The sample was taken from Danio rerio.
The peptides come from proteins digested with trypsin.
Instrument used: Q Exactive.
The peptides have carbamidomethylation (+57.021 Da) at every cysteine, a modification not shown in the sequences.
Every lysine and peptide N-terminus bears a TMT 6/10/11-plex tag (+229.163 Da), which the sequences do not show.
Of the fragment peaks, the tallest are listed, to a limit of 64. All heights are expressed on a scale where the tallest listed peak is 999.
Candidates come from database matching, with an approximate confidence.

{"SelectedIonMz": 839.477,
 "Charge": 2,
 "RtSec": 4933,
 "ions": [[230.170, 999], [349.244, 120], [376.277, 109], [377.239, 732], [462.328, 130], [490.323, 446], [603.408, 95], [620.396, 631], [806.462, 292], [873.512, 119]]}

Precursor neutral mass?
The expression (m/z − 1.00728) × 2 evaluates to 1676.939 Da.

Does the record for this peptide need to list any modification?
No, none to report.

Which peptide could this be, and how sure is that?
#1 FLIGPDGEPFK, near certain, 99%

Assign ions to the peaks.
whole tag = 230.170; a1 = 349.244; y1 = 376.277; b1 = 377.239; a2 = 462.328; b2 = 490.323; b3 = 603.408; y3 = 620.396; y5 = 806.462

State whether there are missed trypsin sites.
There are none.

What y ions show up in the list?
y1, y3 and y5.